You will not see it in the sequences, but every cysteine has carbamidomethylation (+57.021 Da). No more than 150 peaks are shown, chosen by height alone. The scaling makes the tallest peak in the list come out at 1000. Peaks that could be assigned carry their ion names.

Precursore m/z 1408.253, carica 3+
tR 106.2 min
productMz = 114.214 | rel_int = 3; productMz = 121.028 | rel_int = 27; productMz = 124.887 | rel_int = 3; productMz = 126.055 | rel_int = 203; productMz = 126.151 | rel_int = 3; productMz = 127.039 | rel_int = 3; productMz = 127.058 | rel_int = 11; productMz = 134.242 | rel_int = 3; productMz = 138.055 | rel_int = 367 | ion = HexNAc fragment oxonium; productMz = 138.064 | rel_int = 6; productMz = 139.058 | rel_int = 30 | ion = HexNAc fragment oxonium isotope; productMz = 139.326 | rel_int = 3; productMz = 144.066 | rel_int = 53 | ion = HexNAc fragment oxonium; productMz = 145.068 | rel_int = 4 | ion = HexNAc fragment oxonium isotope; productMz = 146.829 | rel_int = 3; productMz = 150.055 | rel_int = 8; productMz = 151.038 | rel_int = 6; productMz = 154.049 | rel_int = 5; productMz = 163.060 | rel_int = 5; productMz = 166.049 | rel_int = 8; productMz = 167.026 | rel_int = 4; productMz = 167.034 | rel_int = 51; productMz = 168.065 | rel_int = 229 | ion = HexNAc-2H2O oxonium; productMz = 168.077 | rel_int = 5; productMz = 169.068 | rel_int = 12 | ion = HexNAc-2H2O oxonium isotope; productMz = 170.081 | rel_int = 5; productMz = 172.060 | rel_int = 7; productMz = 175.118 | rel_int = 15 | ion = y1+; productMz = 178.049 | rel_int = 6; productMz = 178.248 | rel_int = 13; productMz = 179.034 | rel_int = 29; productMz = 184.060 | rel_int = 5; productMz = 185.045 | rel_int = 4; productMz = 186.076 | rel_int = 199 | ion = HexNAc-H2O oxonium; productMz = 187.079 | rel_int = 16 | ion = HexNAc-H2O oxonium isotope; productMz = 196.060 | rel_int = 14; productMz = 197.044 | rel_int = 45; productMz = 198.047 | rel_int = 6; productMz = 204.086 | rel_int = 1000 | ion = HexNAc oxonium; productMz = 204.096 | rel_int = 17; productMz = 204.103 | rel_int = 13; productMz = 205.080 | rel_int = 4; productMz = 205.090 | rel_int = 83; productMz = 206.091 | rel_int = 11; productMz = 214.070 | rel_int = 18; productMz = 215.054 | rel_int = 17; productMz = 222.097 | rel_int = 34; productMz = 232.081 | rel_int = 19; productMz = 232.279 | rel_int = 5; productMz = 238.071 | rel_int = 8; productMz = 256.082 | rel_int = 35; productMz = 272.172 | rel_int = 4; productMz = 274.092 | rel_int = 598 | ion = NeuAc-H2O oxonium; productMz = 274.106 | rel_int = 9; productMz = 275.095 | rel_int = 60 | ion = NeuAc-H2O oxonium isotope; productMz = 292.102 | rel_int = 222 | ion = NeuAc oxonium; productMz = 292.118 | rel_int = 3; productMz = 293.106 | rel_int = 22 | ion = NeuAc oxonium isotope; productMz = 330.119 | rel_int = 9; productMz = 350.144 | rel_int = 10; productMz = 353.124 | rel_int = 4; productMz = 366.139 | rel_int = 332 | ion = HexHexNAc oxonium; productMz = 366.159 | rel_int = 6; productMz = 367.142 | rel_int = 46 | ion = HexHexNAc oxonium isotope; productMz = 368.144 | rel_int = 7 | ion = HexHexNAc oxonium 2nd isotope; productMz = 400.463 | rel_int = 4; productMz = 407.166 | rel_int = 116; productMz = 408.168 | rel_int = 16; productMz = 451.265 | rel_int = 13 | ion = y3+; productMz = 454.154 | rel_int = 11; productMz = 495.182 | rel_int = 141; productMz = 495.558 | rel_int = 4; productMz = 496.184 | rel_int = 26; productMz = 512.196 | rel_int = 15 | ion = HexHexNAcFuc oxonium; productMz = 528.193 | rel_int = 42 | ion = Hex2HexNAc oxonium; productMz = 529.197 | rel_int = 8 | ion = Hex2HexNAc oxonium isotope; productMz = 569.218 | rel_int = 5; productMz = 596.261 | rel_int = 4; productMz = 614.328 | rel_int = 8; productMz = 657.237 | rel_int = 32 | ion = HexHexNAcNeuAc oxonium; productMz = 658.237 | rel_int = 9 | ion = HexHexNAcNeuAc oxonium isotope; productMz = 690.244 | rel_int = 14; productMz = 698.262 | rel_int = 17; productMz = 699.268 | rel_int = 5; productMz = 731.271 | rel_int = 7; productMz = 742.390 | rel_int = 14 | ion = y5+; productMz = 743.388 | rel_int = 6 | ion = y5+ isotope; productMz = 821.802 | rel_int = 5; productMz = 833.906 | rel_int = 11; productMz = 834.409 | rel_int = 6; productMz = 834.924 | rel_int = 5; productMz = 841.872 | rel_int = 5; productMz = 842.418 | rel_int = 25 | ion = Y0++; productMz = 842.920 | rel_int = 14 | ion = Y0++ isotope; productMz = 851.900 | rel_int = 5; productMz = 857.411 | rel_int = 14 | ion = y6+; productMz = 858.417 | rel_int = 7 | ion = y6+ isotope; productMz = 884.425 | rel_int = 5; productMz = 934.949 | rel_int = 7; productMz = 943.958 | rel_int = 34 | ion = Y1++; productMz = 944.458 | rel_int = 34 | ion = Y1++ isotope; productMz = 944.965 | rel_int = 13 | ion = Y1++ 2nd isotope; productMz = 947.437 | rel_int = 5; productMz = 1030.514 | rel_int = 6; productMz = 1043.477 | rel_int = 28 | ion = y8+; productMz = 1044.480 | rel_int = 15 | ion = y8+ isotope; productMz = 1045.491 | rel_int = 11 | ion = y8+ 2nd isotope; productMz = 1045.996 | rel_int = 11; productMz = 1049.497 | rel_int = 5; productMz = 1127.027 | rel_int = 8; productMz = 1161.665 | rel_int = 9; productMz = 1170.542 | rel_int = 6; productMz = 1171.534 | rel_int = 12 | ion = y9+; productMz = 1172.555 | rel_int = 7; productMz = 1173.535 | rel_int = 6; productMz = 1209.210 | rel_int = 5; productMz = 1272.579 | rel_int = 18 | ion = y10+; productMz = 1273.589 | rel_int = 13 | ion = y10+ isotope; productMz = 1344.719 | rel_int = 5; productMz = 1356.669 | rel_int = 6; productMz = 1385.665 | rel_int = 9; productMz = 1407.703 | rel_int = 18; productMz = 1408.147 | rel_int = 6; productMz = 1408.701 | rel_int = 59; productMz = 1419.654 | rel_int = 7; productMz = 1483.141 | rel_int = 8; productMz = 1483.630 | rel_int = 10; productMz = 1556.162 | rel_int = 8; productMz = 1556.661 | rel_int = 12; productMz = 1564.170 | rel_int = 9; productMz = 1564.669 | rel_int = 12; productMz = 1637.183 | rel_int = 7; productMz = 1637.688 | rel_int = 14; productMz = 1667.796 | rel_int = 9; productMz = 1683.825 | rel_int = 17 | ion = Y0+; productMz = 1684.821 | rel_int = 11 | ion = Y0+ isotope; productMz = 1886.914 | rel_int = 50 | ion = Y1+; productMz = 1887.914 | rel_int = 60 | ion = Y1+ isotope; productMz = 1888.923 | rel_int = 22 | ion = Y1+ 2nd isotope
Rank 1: LANLTQGEDQYYLR, glycosylated (about 2538 Da of glycan, composition uncertain), taking the precursor as the M+1 isotope peak (prob. 90%)

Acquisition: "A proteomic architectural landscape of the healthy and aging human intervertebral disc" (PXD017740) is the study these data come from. Source species: Homo sapiens. Experimental condition: material: intervertebral disc; extract: 4M guanidine hydrochloride extract, tryptic peptides; fraction: high pH reversed-phase fraction 2. Proteolysis: trypsin. MS instrument: Orbitrap Fusion Lumos | fragmentation: HCD.